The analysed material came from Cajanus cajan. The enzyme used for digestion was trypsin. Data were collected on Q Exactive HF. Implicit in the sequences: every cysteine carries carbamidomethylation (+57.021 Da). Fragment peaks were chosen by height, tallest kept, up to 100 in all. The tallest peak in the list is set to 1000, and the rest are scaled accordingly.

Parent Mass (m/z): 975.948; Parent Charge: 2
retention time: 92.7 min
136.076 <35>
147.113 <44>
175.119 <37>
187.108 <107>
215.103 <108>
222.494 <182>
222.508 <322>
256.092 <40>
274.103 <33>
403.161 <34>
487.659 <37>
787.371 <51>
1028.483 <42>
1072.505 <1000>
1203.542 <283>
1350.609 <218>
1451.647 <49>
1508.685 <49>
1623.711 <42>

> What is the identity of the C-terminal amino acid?
Arginine, symbol R.

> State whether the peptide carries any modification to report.
No modification to report.

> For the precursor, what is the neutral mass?
The calculation (m/z − 1.00728) × 2 returns 1949.881 Da.

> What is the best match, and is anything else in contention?
DVLDGTFMPSTSFTGGYR (secure, 99%)

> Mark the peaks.
imm. Y = 136.076 | y1 = 175.119 | a2 = 187.108 | b2 = 215.103 | int(DGT-H2O) = 256.092 | int(DGT) = 274.103 | y7 = 787.371 | y10 = 1072.505 | y11 = 1203.542 | y12 = 1350.609 | y13 = 1451.647 | y14 = 1508.685 | y15 = 1623.711

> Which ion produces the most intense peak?
m/z: 1072.505 | Ion: y10 | Description: the last 10 residues (PSTSFTGGYR), charge 1+

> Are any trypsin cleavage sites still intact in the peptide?
No missed sites.

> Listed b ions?
b2.